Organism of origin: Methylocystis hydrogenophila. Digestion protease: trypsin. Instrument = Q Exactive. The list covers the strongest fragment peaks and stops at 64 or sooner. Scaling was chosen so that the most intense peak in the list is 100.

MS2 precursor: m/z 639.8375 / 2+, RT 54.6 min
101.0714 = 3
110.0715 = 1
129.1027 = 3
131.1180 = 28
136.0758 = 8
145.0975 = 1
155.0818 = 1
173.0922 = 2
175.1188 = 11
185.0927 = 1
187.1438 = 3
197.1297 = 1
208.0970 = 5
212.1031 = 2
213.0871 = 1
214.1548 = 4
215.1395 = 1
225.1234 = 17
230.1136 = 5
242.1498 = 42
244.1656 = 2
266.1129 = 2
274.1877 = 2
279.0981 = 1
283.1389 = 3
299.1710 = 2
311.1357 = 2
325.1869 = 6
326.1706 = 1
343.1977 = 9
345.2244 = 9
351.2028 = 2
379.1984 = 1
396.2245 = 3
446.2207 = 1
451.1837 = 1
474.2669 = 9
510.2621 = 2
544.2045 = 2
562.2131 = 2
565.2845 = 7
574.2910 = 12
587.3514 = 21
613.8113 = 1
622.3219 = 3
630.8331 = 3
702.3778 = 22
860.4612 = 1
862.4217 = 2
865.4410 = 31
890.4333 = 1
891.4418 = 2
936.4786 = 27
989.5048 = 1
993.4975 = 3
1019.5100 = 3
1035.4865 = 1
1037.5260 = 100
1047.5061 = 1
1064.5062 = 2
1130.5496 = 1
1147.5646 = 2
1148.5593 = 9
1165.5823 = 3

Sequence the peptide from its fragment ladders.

Neutral mass 1277.660 Da (precursor m/z 639.8375, 2+).

y series from the C-terminal end, starting value H2O + H+ (19.018):
y1 175.1188: +156.1010 = R
y2 274.1877: +99.0689 = V
y3 345.2244: +71.0367 = A
y4 474.2669: +129.0425 = E
y5 587.3514: +113.0845 = L/I
y6 702.3778: +115.0264 = D
y7 865.4410: +163.0632 = Y
y8 936.4786: +71.0376 = A
y9 1037.5260: +101.0474 = T
y10 1165.5823: +128.0563 = Q
Intact peptide (MH+) less the final y ion: 113.09 = L/I

Reading the b ions from the N-terminus, with a proton (1.007) as the start:
b2 242.1498: +241.1425 = a gap that could be L/I + Q
b3 343.1977: +101.0479 = T

We match the spectrum to IQTAYDIEAVR, calculated mass 1277.662 Da. The mass differences alone cannot distinguish L from I.

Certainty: very high, 99%
Identified fragments:
m/z 175.1188: y1
m/z 274.1877: y2
m/z 345.2244: y3
m/z 474.2669: y4
m/z 587.3514: y5
m/z 702.3778: y6
m/z 865.4410: y7
m/z 936.4786: y8
m/z 1037.5260: y9
m/z 1165.5823: y10
m/z 242.1498: b2
m/z 343.1977: b3
m/z 1019.5100: y9-H2O
m/z 510.2621: y9-H2O 2+
m/z 1147.5646: y10-H2O
m/z 1148.5593: y10-NH3
m/z 574.2910: y10-H2O 2+
m/z 225.1234: b2-NH3
m/z 325.1869: b3-H2O
m/z 326.1706: b3-NH3
m/z 396.2245: b4-H2O
m/z 214.1548: a2
m/z 630.8331: prec-H2O 2+
m/z 145.0975: internal TA-CO
m/z 155.0818: internal TA-H2O
m/z 173.0922: internal TA
m/z 212.1031: internal QT-H2O
m/z 230.1136: internal QT
m/z 279.0981: internal YD
m/z 451.1837: internal TAYD
m/z 101.0714: imm Q
m/z 136.0758: imm Y